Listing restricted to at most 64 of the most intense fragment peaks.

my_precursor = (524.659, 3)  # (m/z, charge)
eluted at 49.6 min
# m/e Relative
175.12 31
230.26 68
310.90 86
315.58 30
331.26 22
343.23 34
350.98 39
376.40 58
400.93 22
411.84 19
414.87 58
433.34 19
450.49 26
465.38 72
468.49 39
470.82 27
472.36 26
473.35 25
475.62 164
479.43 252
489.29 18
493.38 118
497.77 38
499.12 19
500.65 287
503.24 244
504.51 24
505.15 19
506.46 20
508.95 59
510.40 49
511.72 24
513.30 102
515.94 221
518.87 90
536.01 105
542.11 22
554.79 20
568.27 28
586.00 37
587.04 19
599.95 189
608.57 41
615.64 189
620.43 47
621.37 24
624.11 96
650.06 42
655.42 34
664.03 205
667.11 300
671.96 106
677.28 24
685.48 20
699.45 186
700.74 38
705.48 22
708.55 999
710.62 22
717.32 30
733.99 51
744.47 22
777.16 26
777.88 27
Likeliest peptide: [TMT6plex]-LK[TMT6plex]QELQQAR
Estimated confidence: almost certain, 99%
Other contenders: none found
Elemental formula: C63[13C]8H124N18[15N]2O19; Monoisotopic mass: 1570.9561 Da; Matched intensity: 24%; Source protein: Lysine-specific demethylase 5A (KDM5A, P29375); Protein positions: 894-902; Taxon: Homo sapiens; Neutral mass: 1570.955 Da; Order taken from the database: K2-Q3
Assigned peaks:
ion	m/z
y(1)	175.12
b(1)	343.23
b(4)++	479.43
prec-H2O+++	518.87
b(5)++	536.01
b(6)++	599.95
y(8)++	615.64
b(7)++	664.03
b(8)++	699.45
y(6)	744.47

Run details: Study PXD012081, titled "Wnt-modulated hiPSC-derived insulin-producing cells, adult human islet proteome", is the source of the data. The sample was prepared from Homo sapiens. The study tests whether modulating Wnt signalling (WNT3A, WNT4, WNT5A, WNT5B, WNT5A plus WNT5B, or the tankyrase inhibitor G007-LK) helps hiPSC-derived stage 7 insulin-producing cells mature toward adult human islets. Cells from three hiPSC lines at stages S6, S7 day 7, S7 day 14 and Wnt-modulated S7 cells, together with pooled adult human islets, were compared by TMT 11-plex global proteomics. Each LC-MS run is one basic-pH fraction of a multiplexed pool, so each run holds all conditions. Conditions of this sample: run type: fraction series; material: hiPSC-derived pancreatic endocrine cells and adult pancreatic islets (mixed in TMT pool); extract: basic pH reversed-phase peptide fraction. The protein sample was treated with trypsin for digestion. Acquired on Orbitrap Fusion with CID. The fragment scans are low resolution (about ±0.5 m/z).